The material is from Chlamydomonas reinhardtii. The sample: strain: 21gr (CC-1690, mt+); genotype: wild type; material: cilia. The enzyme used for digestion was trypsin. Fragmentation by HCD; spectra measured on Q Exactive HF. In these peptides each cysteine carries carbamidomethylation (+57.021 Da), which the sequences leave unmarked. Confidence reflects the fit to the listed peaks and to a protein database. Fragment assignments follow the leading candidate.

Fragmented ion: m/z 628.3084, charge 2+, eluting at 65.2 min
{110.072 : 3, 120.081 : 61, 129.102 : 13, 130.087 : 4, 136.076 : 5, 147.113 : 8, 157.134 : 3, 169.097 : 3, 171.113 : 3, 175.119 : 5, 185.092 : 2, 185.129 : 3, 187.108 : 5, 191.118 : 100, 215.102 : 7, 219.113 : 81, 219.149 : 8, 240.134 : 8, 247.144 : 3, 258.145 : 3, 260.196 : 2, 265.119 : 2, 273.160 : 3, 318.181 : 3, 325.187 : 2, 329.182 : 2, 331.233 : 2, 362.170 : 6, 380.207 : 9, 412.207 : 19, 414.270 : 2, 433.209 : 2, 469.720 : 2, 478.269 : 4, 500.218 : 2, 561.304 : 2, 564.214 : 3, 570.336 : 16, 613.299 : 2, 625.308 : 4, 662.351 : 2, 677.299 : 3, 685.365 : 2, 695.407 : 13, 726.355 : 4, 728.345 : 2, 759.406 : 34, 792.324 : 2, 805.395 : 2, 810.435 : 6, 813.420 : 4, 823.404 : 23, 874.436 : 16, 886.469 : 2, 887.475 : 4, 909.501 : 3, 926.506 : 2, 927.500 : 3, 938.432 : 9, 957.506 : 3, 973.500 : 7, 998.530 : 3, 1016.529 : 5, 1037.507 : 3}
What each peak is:
mz,ion
120.081,immonium F
129.102,y1-H2O
130.087,y1-NH3
147.113,y1
157.134,int(AL-CO)
185.129,int(AL)
187.108,int(VD-CO)
191.118,a2
215.102,int(VD)
219.113,b2
219.149,int(FV-CO)
247.144,int(FV)
260.196,y2
318.181,b3
331.233,y3
362.170,int(FVD)
380.207,y7-CH4SO²⁺
412.207,y7²⁺
414.270,y4-CH4SO
433.209,b4
469.720,y8²⁺
478.269,y4
561.304,y5-CH4SO
564.214,int(PTM[Oxidation]M[Oxidation]A)
613.299,b6-H2O
625.308,y5
662.351,y6-CH4SO
677.299,int(PTM[Oxidation]M[Oxidation]AL)
726.355,y6
759.406,y7-CH4SO
805.395,y7-H2O
823.404,y7
874.436,y8-CH4SO
938.432,y8
973.500,y9-CH4SO
1037.507,y9
Candidates:
1. AFVDPTM[Oxidation]M[Oxidation]ALK | 0.99
Precursor mass error: +2.7 ppm
Matched intensity: 81%
Backbone bonds with an ion: 9 of 10
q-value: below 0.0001
Protein's organism: Chlamydomonas reinhardtii
Order not shown by the fragments: A1-F2